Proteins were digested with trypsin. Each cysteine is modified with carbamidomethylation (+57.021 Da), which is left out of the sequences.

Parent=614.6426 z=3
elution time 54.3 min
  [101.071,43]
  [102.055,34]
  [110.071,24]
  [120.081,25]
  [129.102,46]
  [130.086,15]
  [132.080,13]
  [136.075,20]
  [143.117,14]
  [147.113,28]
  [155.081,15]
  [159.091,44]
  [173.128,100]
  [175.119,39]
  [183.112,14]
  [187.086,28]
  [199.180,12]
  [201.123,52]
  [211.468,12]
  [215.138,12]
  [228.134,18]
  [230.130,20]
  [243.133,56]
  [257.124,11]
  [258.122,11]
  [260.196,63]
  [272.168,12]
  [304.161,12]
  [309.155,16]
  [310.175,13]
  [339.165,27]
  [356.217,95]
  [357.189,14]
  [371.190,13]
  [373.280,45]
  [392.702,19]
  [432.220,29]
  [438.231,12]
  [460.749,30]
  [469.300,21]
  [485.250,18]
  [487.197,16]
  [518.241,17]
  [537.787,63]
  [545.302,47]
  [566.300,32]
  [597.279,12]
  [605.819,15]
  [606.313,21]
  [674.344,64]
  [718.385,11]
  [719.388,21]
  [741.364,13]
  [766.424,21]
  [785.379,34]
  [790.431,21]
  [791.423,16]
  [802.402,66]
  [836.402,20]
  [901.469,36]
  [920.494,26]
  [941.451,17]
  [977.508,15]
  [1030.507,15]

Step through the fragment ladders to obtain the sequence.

The neutral mass calculated from the precursor m/z 614.6426 and charge 3+ is 1840.906 Da.

y series, C-terminal residue first, counted from water plus a proton (19.018):
y1 175.119: +156.101 = R
y2 304.161: +129.042 = E
y3 432.220: +128.059 = Q
y4 545.302: +113.082 = L/I
y5 674.344: +129.042 = E
y6 802.402: +128.058 = Q
y7 901.469: +99.067 = V
y8 1030.507: +129.038 = E
Interval from the last y ion to the full peptide (MH+): 811.41 = an open gap

Take a proton (1.007) as the start and read the b series from the N-terminus:
b? 357.189: +356.182 = an open gap
b? 485.250: +128.061 = Q
b? 741.364: +256.114 = maybe Q + Q
b? 941.451: +200.087 = a gap (could be A + E, in either order)

From b 741.364, y 1030.507 and the neutral mass: 71.05 = A

Result: (356.182 Da)Q(256.114 Da)AEVQELQER, incomplete where a mass is shown. Read L as L or I.

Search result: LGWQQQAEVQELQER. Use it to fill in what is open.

LGW weighs 356.185, for the gap of 356.182.
QQ weighs 256.117, for the gap of 256.114.
Whole peptide: calculated 1840.907 Da, measured 1840.906.

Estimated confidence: 99%
Ions assigned: 101.071: Q immonium, 102.055: E immonium, 143.117: a2, 159.091: W immonium, 175.119: y1, 304.161: y2, 357.189: b3, 371.190: int QEL, 392.702: y6-H2O^2, 432.220: y3, 485.250: b4, 545.302: y4, 674.344: y5, 741.364: b6, 785.379: y6-NH3, 802.402: y6, 836.402: y13^2, 901.469: y7, 941.451: b8, 1030.507: y8